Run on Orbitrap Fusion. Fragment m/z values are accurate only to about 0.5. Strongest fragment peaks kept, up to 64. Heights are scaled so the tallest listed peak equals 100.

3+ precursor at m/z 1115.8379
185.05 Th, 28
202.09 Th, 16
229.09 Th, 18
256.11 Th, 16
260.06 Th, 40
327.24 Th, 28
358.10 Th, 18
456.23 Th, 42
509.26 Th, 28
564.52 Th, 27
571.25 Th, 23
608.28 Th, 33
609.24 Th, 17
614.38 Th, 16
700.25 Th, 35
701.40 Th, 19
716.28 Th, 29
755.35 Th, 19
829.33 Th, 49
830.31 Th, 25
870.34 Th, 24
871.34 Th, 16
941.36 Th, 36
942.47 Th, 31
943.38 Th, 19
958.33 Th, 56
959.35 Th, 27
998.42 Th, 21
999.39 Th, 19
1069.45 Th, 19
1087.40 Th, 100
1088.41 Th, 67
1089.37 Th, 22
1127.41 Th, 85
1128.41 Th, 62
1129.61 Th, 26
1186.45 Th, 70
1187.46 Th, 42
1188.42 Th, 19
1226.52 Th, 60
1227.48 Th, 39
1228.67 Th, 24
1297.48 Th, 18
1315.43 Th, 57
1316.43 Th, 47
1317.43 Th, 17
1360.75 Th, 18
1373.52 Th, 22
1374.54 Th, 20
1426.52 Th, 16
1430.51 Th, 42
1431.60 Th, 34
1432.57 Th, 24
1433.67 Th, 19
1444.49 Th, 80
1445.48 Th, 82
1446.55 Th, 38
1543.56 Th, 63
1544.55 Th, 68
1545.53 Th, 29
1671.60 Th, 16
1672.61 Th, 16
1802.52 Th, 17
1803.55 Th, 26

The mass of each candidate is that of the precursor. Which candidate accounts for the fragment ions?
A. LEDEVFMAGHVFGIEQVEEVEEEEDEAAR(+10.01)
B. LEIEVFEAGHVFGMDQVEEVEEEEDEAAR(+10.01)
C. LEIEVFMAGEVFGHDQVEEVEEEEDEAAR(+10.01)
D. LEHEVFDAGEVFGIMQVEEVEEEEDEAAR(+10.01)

D, namely LEHEVFDAGEVFGIMQVEEVEEEEDEAAR(+10.01). b and y ions with a match: 24 for A, 21 for B, 20 for C and 31 for D.

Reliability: firm
Fragment assignments:
mz,ion
185.05,y1
229.09,y4++
256.11,y2
327.24,y3
456.23,y4
509.26,b4
564.52,b10++
571.25,y5
608.28,b5
609.24,b5 13C
700.25,y6
701.40,y6 13C
716.28,b13++
755.35,b6
829.33,y7
830.31,y7 13C
870.34,b7
871.34,b7 13C
941.36,b8
958.33,y8
959.35,y8 13C
998.42,b9
1069.45,y9-H2O
1087.40,y9
1088.41,y9 13C
1127.41,b10
1128.41,b10 13C
1186.45,y10
1187.46,y10 13C
1226.52,b11
1227.48,b11 13C
1297.48,y11-H2O
1315.43,y11
1316.43,y11 13C
1360.75,y24-H2O++
1373.52,b12
1374.54,b12 13C
1426.52,y12-H2O
1430.51,b13
1431.60,b13 13C
1444.49,y12
1445.48,b25++
1543.56,y13
1544.55,y13 13C
1671.60,y14
1672.61,y14 13C